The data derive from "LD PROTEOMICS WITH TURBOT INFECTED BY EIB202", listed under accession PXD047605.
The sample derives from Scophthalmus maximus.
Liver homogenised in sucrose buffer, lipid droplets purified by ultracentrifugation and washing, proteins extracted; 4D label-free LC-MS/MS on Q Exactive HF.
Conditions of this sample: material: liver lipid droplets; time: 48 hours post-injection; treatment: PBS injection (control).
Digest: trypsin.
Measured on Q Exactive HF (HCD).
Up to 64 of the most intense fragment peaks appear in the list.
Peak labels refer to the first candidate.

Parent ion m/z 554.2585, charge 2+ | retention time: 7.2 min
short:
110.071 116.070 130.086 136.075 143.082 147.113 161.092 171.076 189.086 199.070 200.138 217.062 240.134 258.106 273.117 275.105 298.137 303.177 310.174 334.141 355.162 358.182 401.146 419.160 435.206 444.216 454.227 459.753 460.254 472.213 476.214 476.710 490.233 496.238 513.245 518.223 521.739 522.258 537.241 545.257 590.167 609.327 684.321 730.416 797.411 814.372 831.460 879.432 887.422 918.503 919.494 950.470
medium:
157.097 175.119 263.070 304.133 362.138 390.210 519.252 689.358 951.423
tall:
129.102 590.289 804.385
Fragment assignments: 175.119 [y1], 303.177 [y3], 390.210 [y4], 519.252 [y5], 590.289 [y6], 689.358 [y7], 804.385 [y8], 951.423 [y9], 476.214 [y9++], 157.097 [b2], 304.133 [b3], 419.160 [b4], 518.223 [b5], 887.422 [y9-CH4SO], 444.216 [y9-CH4SO++], 240.134 [b3-CH4SO], 355.162 [b4-CH4SO], 401.146 [b4-H2O], 454.227 [b5-CH4SO], 129.102 [a2], 490.233 [a5], 522.258 [p-CH4SO++], 545.257 [p-H2O++], 263.070 [int. M[+15.9949]D], 362.138 [int. VM[+15.9949]D]
Potential peptides:
  GVM[+15.9949]DVAESGAR (prob. 0.99)
Mods: oxidation on M3; Explained intensity: 76%; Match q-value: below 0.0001